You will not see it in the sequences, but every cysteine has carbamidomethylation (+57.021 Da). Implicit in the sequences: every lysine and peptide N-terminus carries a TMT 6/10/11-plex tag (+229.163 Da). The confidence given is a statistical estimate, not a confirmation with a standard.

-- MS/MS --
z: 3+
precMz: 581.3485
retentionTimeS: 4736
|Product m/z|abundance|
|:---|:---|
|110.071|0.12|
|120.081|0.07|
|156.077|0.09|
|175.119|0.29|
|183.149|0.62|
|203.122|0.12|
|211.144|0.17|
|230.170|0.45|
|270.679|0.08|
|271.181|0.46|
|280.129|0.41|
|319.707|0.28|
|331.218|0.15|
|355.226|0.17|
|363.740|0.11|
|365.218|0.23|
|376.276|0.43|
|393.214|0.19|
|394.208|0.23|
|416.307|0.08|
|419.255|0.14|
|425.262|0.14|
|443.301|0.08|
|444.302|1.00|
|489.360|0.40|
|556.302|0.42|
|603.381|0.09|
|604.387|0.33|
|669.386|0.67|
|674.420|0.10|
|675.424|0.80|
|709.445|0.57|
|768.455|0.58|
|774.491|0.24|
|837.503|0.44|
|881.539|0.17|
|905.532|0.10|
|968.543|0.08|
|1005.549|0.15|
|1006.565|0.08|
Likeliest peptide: TIPPAQMVADLK (firm, 99%)
Modified residues: only the fixed ones | Calculated mass: 1741.0214 Da | Error: +1.3 ppm | Intensity explained: 54% | Backbone bonds with an ion: 9 of 11 | Organism: Synechococcus elongatus | Observed mass: 1741.024 Da | Residues whose order the peaks leave open: P3-A5
Annotated peaks: 444.302 [b2] | 675.424 [y4] | 183.149 [int. IP-CO] | 709.445 [b5] | 230.170 [whole tag] | 837.503 [b6] | 376.276 [y1] | 489.360 [y2] | 604.387 [y3] | 774.491 [y5] | 394.208 [int. PPAQ] | 211.144 [int. IP] | 331.218 [b1] | 905.532 [y6] | 416.307 [a2] | 968.543 [b7]

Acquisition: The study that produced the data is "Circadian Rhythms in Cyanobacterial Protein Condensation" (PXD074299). Origin (species): Synechococcus elongatus PCC 7942 = FACHB-805. Conditions of this sample: strain: PCC 7942; time: dusk; extract: insoluble pellet fraction. Proteolysis was carried out with trypsin. Acquisition: HCD on Orbitrap Fusion Lumos.